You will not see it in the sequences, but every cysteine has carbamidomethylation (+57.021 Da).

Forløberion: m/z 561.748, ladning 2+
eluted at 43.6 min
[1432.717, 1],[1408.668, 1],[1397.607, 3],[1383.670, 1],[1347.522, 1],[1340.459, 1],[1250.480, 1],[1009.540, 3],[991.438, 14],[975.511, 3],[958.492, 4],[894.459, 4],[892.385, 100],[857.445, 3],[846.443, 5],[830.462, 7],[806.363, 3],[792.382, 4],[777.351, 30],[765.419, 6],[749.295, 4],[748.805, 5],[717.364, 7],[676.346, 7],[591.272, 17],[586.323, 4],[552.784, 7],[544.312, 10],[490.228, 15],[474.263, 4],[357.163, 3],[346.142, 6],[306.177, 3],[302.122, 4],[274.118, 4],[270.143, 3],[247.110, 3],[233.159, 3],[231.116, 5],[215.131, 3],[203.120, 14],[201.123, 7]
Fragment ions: {"y4": 490.228, "y5 +T": 591.272, "y6 +W": 777.351, "y7 +D": 892.385, "y8 +V": 991.438, "b2 +MV": 231.116, "b3 +D": 346.142, "a2": 203.120}
Peptide: MVDWTDAER, 99%
Modifications: none | Intensity explained: 61% | Bonds covered: 5 of 8 | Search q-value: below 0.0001 | Neutral mass: 1121.481 Da

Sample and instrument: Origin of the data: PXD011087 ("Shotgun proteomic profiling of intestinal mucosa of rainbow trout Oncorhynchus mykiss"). Sample species: Oncorhynchus mykiss. Experimental condition: material: posterior intestinal mucosa; treatment: Yersinia ruckeri biotype 1 (CSF007-82) bath exposure; time: 3 days post exposure; extract: FASP tryptic digest. Digestion enzyme: trypsin. Measured on TripleTOF 5600.